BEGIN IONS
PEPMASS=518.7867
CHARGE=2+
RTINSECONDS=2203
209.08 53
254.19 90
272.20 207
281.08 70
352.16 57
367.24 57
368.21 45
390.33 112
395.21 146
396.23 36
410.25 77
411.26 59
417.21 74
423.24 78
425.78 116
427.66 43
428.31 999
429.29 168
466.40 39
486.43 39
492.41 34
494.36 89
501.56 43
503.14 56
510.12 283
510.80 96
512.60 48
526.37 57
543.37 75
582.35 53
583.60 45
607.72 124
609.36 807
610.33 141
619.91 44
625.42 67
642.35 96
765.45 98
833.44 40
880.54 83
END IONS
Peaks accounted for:
  428.31 y3
  609.36 b6
  510.12 precursor-H2O++
  272.20 y2
  429.29 y3 13C
  395.21 b4
  610.33 b6 13C
  425.78 y7++
  390.33 y6++
  765.45 b7
  642.35 y5
  254.19 y2-H2O
  494.36 b5
  410.25 y3-H2O
  543.37 y4
  625.42 y5-NH3
  367.24 a4
  526.37 y4-NH3
  833.44 y7-NH3
  396.23 b4 13C
Plausible peptides:
1. SVAHVDRPR, 0.99
PTMs: none
Molecular formula: C43H73N17O13
Monoisotopic mass: 1035.5574 Da
Precursor error: +1.4 ppm
Share of listed intensity explained: 76%
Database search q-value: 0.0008
Precursor neutral mass: 1035.559 Da
Specificity: one end was not made by the enzyme
Stretches of unproven order: S1-V2, P8-R9

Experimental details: Biological source: Cutibacterium granulosum DSM 20700. Proteins were cut into peptides with trypsin. Acquisition: CID on Orbitrap Fusion Lumos. Fragment masses are of low resolution, good to about 0.5 m/z.